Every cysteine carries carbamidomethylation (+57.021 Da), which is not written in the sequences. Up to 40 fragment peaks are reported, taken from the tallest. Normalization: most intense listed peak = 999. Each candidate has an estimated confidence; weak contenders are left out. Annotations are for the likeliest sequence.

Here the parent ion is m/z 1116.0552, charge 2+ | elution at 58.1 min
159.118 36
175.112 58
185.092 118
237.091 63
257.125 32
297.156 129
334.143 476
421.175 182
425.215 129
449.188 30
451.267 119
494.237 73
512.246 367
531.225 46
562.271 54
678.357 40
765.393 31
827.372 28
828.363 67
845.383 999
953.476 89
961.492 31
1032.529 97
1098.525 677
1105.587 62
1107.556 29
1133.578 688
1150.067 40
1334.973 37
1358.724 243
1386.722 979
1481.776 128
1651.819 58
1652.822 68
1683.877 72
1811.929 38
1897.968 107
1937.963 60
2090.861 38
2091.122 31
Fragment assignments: y2 at 237.091 | y3 at 334.143 | y4 at 421.175 | y8 at 845.383 | y11 at 1098.525 | y16 at 1651.819 | b8 at 961.492 | b9 at 1032.529 | b10 at 1133.578 | b13 at 1386.722 | b18 at 1897.968 | y5-H2O at 531.225 | y8-H2O at 827.372 | y8-NH3 at 828.363 | b4-H2O at 449.188 | b5-H2O at 562.271 | a10 at 1105.587 | a13 at 1358.724 | int. SP at 185.092 | int. QQ at 257.125 | int. PAQ at 297.156 | int. PAQQ at 425.215 | int. PAQQS at 512.246 | y16 iso1 at 1652.822
Interpretation: AMYTLPRQATPGVPAQQSPSM
Reliability: 0.90
Calculated monoisotopic mass: 2230.0875 Da
Precursor error: +3.8 ppm
Backbone bonds with an ion: 8 of 20
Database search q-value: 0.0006
From protein: Lysine-specific histone demethylase 1A (KDM1A, O60341)
Position in protein: 832-852
Order not fixed by the main ion series: A1-L5, P6-Q8, P11-V13, P14-Q17, S20-M21

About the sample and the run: The sample material stems from Homo sapiens. Sample details: strain: Fibro-iPSC; material: cells; treatment: untreated; extract: MHC class I immunoprecipitation (W6/32). Note that the peptides were measured with no protease digestion. MS/MS acquired on Q Exactive HF.